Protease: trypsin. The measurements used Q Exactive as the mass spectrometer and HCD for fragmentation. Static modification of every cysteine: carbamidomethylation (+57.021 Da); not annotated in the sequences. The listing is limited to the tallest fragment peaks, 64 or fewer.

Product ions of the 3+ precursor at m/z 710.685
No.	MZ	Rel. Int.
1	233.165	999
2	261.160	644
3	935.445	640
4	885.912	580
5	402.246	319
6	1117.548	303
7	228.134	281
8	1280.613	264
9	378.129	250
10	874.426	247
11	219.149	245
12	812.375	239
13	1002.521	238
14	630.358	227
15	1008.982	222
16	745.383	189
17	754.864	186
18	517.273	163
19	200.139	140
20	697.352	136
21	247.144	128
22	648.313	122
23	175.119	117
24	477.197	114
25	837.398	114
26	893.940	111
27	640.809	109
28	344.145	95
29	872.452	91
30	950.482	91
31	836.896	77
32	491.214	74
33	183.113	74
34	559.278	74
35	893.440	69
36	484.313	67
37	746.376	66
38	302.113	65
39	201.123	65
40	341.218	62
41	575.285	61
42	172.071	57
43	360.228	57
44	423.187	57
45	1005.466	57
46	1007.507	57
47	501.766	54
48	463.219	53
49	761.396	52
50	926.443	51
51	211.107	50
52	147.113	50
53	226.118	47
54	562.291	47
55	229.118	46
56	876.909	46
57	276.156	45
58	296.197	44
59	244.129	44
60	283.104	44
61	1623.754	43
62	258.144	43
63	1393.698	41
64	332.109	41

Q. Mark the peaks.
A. 175.119 -> y1, 402.246 -> y3, 517.273 -> y4, 630.358 -> y5, 745.383 -> y6, 874.426 -> y7, 1002.521 -> y8, 501.766 -> y8^2+, 1117.548 -> y9, 559.278 -> y9^2+, 1280.613 -> y10, 640.809 -> y10^2+, 1393.698 -> y11, 697.352 -> y11^2+, 754.864 -> y12^2+, 1623.754 -> y13, 812.375 -> y13^2+, 885.912 -> y14^2+, 935.445 -> y15^2+, 1008.982 -> y16^2+, 261.160 -> b2, 360.228 -> b3, 876.909 -> y14-18^2+, 926.443 -> y15-18^2+, 233.165 -> a2, 200.139 -> internal-NL-28, 201.123 -> internal-DL-28, 219.149 -> internal-FV-28, 228.134 -> internal-NL, 229.118 -> internal-DL, 244.129 -> internal-DK, 247.144 -> internal-FV, 258.144 -> internal-KE, 344.145 -> internal-DDL, 378.129 -> internal-FDD, 477.197 -> internal-VFDD, 491.214 -> internal-FDDL

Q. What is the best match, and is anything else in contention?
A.
1. IFVFDDLYDKEDLDNLR | 0.99

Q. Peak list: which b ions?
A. b2 and b3.

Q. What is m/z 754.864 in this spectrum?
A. m/z 754.864 corresponds to y12^2+, i.e. the last 12 residues (DLYDKEDLDNLR), charge 2+.

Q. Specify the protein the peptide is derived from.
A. Prolyl 4-hydroxylase alpha subunit Fe(2+) 2OG dioxygenase domain-containing protein (NEMVEDRAFT_v1g240746, A7RUA0), residues 303 to 319.